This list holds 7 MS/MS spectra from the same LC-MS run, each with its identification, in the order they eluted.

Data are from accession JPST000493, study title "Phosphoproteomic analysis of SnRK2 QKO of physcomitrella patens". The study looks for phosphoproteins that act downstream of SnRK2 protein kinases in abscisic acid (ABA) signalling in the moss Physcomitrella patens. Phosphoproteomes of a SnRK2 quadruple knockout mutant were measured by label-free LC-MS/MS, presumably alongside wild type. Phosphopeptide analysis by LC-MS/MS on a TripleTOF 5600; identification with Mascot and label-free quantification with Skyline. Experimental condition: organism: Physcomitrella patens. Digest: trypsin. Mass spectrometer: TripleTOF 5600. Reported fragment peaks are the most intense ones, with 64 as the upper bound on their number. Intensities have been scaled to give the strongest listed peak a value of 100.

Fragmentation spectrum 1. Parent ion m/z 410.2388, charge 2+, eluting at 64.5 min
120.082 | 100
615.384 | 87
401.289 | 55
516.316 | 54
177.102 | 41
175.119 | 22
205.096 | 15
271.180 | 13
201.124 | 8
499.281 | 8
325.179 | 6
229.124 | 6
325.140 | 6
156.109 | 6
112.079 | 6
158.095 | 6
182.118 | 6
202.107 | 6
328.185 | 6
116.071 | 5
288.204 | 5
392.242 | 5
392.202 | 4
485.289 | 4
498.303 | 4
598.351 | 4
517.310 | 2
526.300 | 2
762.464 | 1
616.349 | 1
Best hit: GFVDLLR
Posterior probability: 99%
Theoretical neutral mass: 818.4650 Da | Mass error: -2.4 ppm | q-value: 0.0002 | Neutral mass: 818.463 Da
Marked peaks:
120.082 | 100 [imm. F]
615.384 | 87 [y(5)]
401.289 | 55 [y(3)]
516.316 | 54 [y(4)]
177.102 | 41 [a(2)]
175.119 | 22 [y(1)]
205.096 | 15 [b(2)]
271.180 | 13 [y(2)-NH3]
201.124 | 8 [?]
499.281 | 8 [?]
325.179 | 6 [?]
229.124 | 6 [?]
325.140 | 6 [?]
156.109 | 6 [?]
112.079 | 6 [?]
158.095 | 6 [y(1)-NH3]
182.118 | 6 [?]
202.107 | 6 [?]
328.185 | 6 [int VDL]
116.071 | 5 [?]
288.204 | 5 [y(2)]
392.242 | 5 [?]
392.202 | 4 [?]
485.289 | 4 [?]
498.303 | 4 [y(4)-H2O]
598.351 | 4 [y(5)-NH3]
517.310 | 2 [?]
526.300 | 2 [?]
762.464 | 1 [?]
616.349 | 1 [?]

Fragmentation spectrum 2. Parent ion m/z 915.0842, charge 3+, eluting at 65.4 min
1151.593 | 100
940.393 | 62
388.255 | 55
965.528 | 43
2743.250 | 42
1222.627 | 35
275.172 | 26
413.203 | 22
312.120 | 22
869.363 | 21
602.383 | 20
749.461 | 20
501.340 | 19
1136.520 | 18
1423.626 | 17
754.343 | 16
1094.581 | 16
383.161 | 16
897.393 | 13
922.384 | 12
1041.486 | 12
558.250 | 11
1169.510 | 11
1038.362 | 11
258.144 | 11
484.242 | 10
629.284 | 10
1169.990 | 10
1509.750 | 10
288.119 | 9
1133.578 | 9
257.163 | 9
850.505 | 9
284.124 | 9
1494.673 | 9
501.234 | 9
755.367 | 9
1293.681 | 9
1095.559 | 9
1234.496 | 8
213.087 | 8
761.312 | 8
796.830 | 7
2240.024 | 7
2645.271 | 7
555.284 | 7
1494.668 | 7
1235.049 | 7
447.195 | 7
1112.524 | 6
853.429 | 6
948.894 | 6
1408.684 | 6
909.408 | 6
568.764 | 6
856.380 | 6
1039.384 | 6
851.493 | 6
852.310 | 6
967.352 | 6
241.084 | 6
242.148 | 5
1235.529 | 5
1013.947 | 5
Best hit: ADAAAGKGEDAPVT(ph)DAAGEDTFTIIQK with an M+1 precursor
Posterior probability: 90%
Theoretical neutral mass: 2741.2433 Da | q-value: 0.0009 | Neutral mass: 2742.231 Da (M+1 peak)
Marked peaks:
1151.593 | 100 [y(10)]
940.393 | 62 [b(11)-NH3]
388.255 | 55 [y(3)]
965.528 | 43 [y(8)]
2743.250 | 42 [?]
1222.627 | 35 [y(11)]
275.172 | 26 [y(2)]
413.203 | 22 [?]
312.120 | 22 [?]
869.363 | 21 [b(10)-NH3]
602.383 | 20 [y(5)]
749.461 | 20 [y(6)]
501.340 | 19 [y(4)]
1136.520 | 18 [b(13)-NH3]
1423.626 | 17 [?]
754.343 | 16 [b(9)-NH3]
1094.581 | 16 [y(9)]
383.161 | 16 [?]
897.393 | 13 [?]
922.384 | 12 [?]
1041.486 | 12 [?]
558.250 | 11 [?]
1169.510 | 11 [b(24)-NH3++]
1038.362 | 11 [?]
258.144 | 11 [y(2)-NH3]
484.242 | 10 [?]
629.284 | 10 [?]
1169.990 | 10 [?]
1509.750 | 10 [?]
288.119 | 9 [?]
1133.578 | 9 [y(10)-H2O]
257.163 | 9 [y(2)-H2O]
850.505 | 9 [y(7)]
284.124 | 9 [int DAP]
1494.673 | 9 [?]
501.234 | 9 [?]
755.367 | 9 [?]
1293.681 | 9 [y(12)]
1095.559 | 9 [?]
1234.496 | 8 [?]
213.087 | 8 [?]
761.312 | 8 [?]
796.830 | 7 [?]
2240.024 | 7 [?]
2645.271 | 7 [?]
555.284 | 7 [?]
1494.668 | 7 [?]
1235.049 | 7 [?]
447.195 | 7 [?]
1112.524 | 6 [?]
853.429 | 6 [?]
948.894 | 6 [?]
1408.684 | 6 [y(13)]
909.408 | 6 [?]
568.764 | 6 [b(13)-NH3++]
856.380 | 6 [?]
1039.384 | 6 [?]
851.493 | 6 [?]
852.310 | 6 [?]
967.352 | 6 [?]
241.084 | 6 [?]
242.148 | 5 [int IQ]
1235.529 | 5 [?]
1013.947 | 5 [?]

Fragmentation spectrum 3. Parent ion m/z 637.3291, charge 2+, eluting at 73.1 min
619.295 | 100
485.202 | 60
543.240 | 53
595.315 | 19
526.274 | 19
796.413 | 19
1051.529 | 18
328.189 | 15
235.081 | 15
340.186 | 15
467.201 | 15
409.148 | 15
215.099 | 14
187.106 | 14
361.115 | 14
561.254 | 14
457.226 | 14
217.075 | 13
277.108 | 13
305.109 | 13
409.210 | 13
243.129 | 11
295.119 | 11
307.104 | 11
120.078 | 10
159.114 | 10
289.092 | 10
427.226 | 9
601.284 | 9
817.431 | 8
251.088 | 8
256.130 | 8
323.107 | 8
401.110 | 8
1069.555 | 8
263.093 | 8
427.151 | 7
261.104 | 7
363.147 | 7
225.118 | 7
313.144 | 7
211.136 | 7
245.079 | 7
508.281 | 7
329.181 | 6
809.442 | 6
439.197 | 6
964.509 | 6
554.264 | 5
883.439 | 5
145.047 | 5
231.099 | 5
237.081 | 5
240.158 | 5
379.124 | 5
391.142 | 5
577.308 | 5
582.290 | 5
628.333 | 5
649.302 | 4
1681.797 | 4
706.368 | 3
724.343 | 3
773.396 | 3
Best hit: DVIEPLESVSVS
Posterior probability: 99%
Theoretical neutral mass: 1272.6449 Da | Mass error: -1.0 ppm | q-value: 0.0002 | Neutral mass: 1272.644 Da
Marked peaks:
619.295 | 100 [?]
485.202 | 60 [?]
543.240 | 53 [?]
595.315 | 19 [?]
526.274 | 19 [?]
796.413 | 19 [b(7)]
1051.529 | 18 [b(10)-H2O]
328.189 | 15 [b(3)]
235.081 | 15 [?]
340.186 | 15 [?]
467.201 | 15 [?]
409.148 | 15 [?]
215.099 | 14 [b(2)]
187.106 | 14 [a(2)]
361.115 | 14 [?]
561.254 | 14 [?]
457.226 | 14 [b(4)]
217.075 | 13 [?]
277.108 | 13 [?]
305.109 | 13 [?]
409.210 | 13 [?]
243.129 | 11 [?]
295.119 | 11 [?]
307.104 | 11 [?]
120.078 | 10 [?]
159.114 | 10 [?]
289.092 | 10 [?]
427.226 | 9 [?]
601.284 | 9 [?]
817.431 | 8 [y(8)]
251.088 | 8 [?]
256.130 | 8 [?]
323.107 | 8 [?]
401.110 | 8 [?]
1069.555 | 8 [b(10)]
263.093 | 8 [?]
427.151 | 7 [?]
261.104 | 7 [?]
363.147 | 7 [?]
225.118 | 7 [?]
313.144 | 7 [?]
211.136 | 7 [?]
245.079 | 7 [?]
508.281 | 7 [?]
329.181 | 6 [?]
809.442 | 6 [?]
439.197 | 6 [?]
964.509 | 6 [b(9)-H2O]
554.264 | 5 [?]
883.439 | 5 [b(8)]
145.047 | 5 [?]
231.099 | 5 [?]
237.081 | 5 [?]
240.158 | 5 [?]
379.124 | 5 [?]
391.142 | 5 [?]
577.308 | 5 [?]
582.290 | 5 [?]
628.333 | 5 [prec-H2O++]
649.302 | 4 [?]
1681.797 | 4 [?]
706.368 | 3 [?]
724.343 | 3 [?]
773.396 | 3 [?]

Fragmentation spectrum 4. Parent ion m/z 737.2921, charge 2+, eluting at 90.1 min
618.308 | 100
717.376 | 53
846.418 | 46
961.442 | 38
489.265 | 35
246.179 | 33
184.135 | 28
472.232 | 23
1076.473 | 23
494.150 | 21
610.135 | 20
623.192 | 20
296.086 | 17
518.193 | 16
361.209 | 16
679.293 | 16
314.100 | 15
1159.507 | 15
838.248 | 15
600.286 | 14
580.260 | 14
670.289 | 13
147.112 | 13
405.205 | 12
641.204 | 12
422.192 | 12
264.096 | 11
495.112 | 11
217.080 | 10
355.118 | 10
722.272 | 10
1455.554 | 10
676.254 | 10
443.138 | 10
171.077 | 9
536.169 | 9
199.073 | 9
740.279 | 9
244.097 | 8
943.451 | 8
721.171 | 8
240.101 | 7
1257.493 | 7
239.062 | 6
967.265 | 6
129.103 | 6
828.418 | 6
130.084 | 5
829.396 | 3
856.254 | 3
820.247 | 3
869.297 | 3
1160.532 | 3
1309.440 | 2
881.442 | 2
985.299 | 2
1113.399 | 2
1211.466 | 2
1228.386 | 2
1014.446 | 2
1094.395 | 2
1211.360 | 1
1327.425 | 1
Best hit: EST(ph)DDEVEQDVK
Posterior probability: 90%
Theoretical neutral mass: 1472.5556 Da | Mass error: +9.5 ppm | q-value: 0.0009 | Neutral mass: 1472.570 Da
Marked peaks:
618.308 | 100 [y(5)]
717.376 | 53 [y(6)]
846.418 | 46 [y(7)]
961.442 | 38 [y(8)]
489.265 | 35 [y(4)]
246.179 | 33 [y(2)]
184.135 | 28 [?]
472.232 | 23 [y(4)-NH3]
1076.473 | 23 [y(9)]
494.150 | 21 [?]
610.135 | 20 [b(5)-H2O]
623.192 | 20 [?]
296.086 | 17 [?]
518.193 | 16 [?]
361.209 | 16 [y(3)]
679.293 | 16 [?]
314.100 | 15 [?]
1159.507 | 15 [y(10)-H3PO4]
838.248 | 15 [b(7)-H2O]
600.286 | 14 [?]
580.260 | 14 [y(10)-H3PO4++]
670.289 | 13 [?]
147.112 | 13 [y(1)]
405.205 | 12 [?]
641.204 | 12 [?]
422.192 | 12 [?]
264.096 | 11 [?]
495.112 | 11 [b(4)-H2O]
217.080 | 10 [b(2)]
355.118 | 10 [?]
722.272 | 10 [?]
1455.554 | 10 [?]
676.254 | 10 [?]
443.138 | 10 [?]
171.077 | 9 [?]
536.169 | 9 [?]
199.073 | 9 [b(2)-H2O]
740.279 | 9 [?]
244.097 | 8 [?]
943.451 | 8 [?]
721.171 | 8 [?]
240.101 | 7 [?]
1257.493 | 7 [y(10)]
239.062 | 6 [?]
967.265 | 6 [?]
129.103 | 6 [y(1)-H2O]
828.418 | 6 [y(7)-H2O]
130.084 | 5 [y(1)-NH3]
829.396 | 3 [y(7)-NH3]
856.254 | 3 [b(7)]
820.247 | 3 [?]
869.297 | 3 [?]
1160.532 | 3 [?]
1309.440 | 2 [b(11)-H2O]
881.442 | 2 [?]
985.299 | 2 [b(8)]
1113.399 | 2 [?]
1211.466 | 2 [?]
1228.386 | 2 [b(10)]
1014.446 | 2 [?]
1094.395 | 2 [?]
1211.360 | 1 [b(10)-NH3]
1327.425 | 1 [?]

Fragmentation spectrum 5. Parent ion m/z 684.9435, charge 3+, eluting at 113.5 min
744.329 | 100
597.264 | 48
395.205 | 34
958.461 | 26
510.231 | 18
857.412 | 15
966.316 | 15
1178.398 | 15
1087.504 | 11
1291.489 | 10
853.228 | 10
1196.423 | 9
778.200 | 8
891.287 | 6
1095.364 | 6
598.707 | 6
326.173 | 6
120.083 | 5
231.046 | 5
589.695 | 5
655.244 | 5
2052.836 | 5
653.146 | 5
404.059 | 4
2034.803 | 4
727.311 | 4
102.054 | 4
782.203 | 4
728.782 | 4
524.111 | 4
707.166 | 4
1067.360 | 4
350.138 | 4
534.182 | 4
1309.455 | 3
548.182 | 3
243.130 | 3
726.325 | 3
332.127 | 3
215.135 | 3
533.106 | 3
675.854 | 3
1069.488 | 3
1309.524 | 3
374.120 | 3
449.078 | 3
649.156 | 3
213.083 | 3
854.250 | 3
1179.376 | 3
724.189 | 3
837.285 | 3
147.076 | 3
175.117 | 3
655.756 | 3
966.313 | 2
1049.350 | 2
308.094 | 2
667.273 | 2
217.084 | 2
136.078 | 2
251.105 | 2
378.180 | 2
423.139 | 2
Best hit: C(gsh)DEEALETLFSDYGR
Posterior probability: 85%
Theoretical neutral mass: 2051.8088 Da | Mass error: -0.1 ppm | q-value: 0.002 | Neutral mass: 2051.809 Da
Marked peaks:
744.329 | 100 [y(6)]
597.264 | 48 [y(5)]
395.205 | 34 [y(3)]
958.461 | 26 [y(8)]
510.231 | 18 [y(4)]
857.412 | 15 [y(7)]
966.316 | 15 [b(6)]
1178.398 | 15 [b(8)-H2O]
1087.504 | 11 [y(9)]
1291.489 | 10 [b(9)-H2O]
853.228 | 10 [b(5)]
1196.423 | 9 [b(8)]
778.200 | 8 [?]
891.287 | 6 [?]
1095.364 | 6 [b(7)]
598.707 | 6 [?]
326.173 | 6 [?]
120.083 | 5 [imm. F]
231.046 | 5 [?]
589.695 | 5 [?]
655.244 | 5 [?]
2052.836 | 5 [?]
653.146 | 5 [b(3)]
404.059 | 4 [?]
2034.803 | 4 [?]
727.311 | 4 [y(6)-NH3]
102.054 | 4 [imm. E]
782.203 | 4 [b(4)]
728.782 | 4 [?]
524.111 | 4 [b(2)]
707.166 | 4 [?]
1067.360 | 4 [a(7)]
350.138 | 4 [?]
534.182 | 4 [?]
1309.455 | 3 [?]
548.182 | 3 [?]
243.130 | 3 [?]
726.325 | 3 [y(6)-H2O]
332.127 | 3 [?]
215.135 | 3 [?]
533.106 | 3 [?]
675.854 | 3 [?]
1069.488 | 3 [y(9)-H2O]
1309.524 | 3 [?]
374.120 | 3 [int DEE]
449.078 | 3 [?]
649.156 | 3 [?]
213.083 | 3 [?]
854.250 | 3 [?]
1179.376 | 3 [?]
724.189 | 3 [?]
837.285 | 3 [?]
147.076 | 3 [?]
175.117 | 3 [y(1)]
655.756 | 3 [?]
966.313 | 2 [?]
1049.350 | 2 [?]
308.094 | 2 [?]
667.273 | 2 [?]
217.084 | 2 [?]
136.078 | 2 [imm. Y]
251.105 | 2 [?]
378.180 | 2 [y(3)-NH3]
423.139 | 2 [?]

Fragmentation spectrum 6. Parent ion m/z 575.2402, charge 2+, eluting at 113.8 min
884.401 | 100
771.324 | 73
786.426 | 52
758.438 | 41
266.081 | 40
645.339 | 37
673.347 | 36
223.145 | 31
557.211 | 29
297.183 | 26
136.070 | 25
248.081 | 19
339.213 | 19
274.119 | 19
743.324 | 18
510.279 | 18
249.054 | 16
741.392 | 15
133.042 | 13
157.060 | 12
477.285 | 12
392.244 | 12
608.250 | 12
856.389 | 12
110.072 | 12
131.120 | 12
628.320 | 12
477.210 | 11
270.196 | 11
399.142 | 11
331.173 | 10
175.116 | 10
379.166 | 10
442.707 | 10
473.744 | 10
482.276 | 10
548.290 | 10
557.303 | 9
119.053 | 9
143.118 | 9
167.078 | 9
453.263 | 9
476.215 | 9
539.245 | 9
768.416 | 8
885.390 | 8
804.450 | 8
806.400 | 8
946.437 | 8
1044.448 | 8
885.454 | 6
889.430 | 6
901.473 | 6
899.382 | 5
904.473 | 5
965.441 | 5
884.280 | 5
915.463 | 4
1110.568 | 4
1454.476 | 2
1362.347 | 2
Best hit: RLS(ph)NGYLC(cam)S
Posterior probability: 99%
Theoretical neutral mass: 1148.4686 Da | Mass error: -2.4 ppm | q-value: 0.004 | Neutral mass: 1148.466 Da
Marked peaks:
884.401 | 100 [b(7)]
771.324 | 73 [b(6)]
786.426 | 52 [b(7)-H3PO4]
758.438 | 41 [?]
266.081 | 40 [y(2)]
645.339 | 37 [?]
673.347 | 36 [b(6)-H3PO4]
223.145 | 31 [?]
557.211 | 29 [?]
297.183 | 26 [?]
136.070 | 25 [?]
248.081 | 19 [?]
339.213 | 19 [b(3)-H3PO4]
274.119 | 19 [?]
743.324 | 18 [a(6)]
510.279 | 18 [b(5)-H3PO4]
249.054 | 16 [?]
741.392 | 15 [?]
133.042 | 13 [?]
157.060 | 12 [?]
477.285 | 12 [?]
392.244 | 12 [?]
608.250 | 12 [b(5)]
856.389 | 12 [?]
110.072 | 12 [?]
131.120 | 12 [?]
628.320 | 12 [?]
477.210 | 11 [?]
270.196 | 11 [b(2)]
399.142 | 11 [?]
331.173 | 10 [?]
175.116 | 10 [?]
379.166 | 10 [y(3)]
442.707 | 10 [b(7)++]
473.744 | 10 [?]
482.276 | 10 [?]
548.290 | 10 [?]
557.303 | 9 [?]
119.053 | 9 [?]
143.118 | 9 [?]
167.078 | 9 [?]
453.263 | 9 [b(4)-H3PO4]
476.215 | 9 [?]
539.245 | 9 [?]
768.416 | 8 [?]
885.390 | 8 [?]
804.450 | 8 [?]
806.400 | 8 [?]
946.437 | 8 [?]
1044.448 | 8 [b(8)]
885.454 | 6 [?]
889.430 | 6 [?]
901.473 | 6 [?]
899.382 | 5 [?]
904.473 | 5 [?]
965.441 | 5 [?]
884.280 | 5 [?]
915.463 | 4 [?]
1110.568 | 4 [?]
1454.476 | 2 [?]
1362.347 | 2 [?]

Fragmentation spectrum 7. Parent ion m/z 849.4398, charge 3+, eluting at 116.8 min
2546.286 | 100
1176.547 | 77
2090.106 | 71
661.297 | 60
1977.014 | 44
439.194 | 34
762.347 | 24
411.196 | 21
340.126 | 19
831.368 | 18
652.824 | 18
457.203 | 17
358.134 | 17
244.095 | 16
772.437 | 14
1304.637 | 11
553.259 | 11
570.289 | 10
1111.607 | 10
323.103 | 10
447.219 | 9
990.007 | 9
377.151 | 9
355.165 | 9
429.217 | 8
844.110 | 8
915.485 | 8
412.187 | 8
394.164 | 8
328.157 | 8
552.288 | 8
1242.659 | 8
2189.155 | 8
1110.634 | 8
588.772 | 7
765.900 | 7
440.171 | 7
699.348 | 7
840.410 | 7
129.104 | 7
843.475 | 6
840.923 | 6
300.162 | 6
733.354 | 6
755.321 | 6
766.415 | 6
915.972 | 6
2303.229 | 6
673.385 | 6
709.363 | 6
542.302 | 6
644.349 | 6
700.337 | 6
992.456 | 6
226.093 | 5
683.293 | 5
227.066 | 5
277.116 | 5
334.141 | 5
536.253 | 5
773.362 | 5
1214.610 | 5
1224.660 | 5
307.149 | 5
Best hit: ENNVLFEGILLKPSMVTPGAEC(cam)K
Posterior probability: 99%
Theoretical neutral mass: 2545.2920 Da | Mass error: +2.2 ppm | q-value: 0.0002 | Neutral mass: 2545.298 Da
Marked peaks:
2546.286 | 100 [?]
1176.547 | 77 [y(11)]
2090.106 | 71 [y(19)]
661.297 | 60 [y(6)]
1977.014 | 44 [y(18)]
439.194 | 34 [b(4)-H2O]
762.347 | 24 [y(7)]
411.196 | 21 [?]
340.126 | 19 [b(3)-H2O]
831.368 | 18 [?]
652.824 | 18 [y(12)++]
457.203 | 17 [b(4)]
358.134 | 17 [b(3)]
244.095 | 16 [b(2)]
772.437 | 14 [?]
1304.637 | 11 [y(12)]
553.259 | 11 [b(5)-NH3]
570.289 | 10 [b(5)]
1111.607 | 10 [?]
323.103 | 10 [?]
447.219 | 9 [?]
990.007 | 9 [?]
377.151 | 9 [?]
355.165 | 9 [?]
429.217 | 8 [int MVTP]
844.110 | 8 [?]
915.485 | 8 [y(17)++]
412.187 | 8 [?]
394.164 | 8 [?]
328.157 | 8 [?]
552.288 | 8 [b(5)-H2O]
1242.659 | 8 [b(11)]
2189.155 | 8 [y(20)]
1110.634 | 8 [?]
588.772 | 7 [y(11)++]
765.900 | 7 [y(14)++]
440.171 | 7 [b(4)-NH3]
699.348 | 7 [b(6)-H2O]
840.410 | 7 [?]
129.104 | 7 [y(1)-H2O]
843.475 | 6 [?]
840.923 | 6 [?]
300.162 | 6 [?]
733.354 | 6 [?]
755.321 | 6 [?]
766.415 | 6 [?]
915.972 | 6 [?]
2303.229 | 6 [y(21)]
673.385 | 6 [?]
709.363 | 6 [y(13)++]
542.302 | 6 [?]
644.349 | 6 [?]
700.337 | 6 [b(6)-NH3]
992.456 | 6 [y(9)]
226.093 | 5 [?]
683.293 | 5 [?]
227.066 | 5 [b(2)-NH3]
277.116 | 5 [int FE]
334.141 | 5 [int FEG]
536.253 | 5 [?]
773.362 | 5 [?]
1214.610 | 5 [?]
1224.660 | 5 [b(11)-H2O]
307.149 | 5 [y(2)]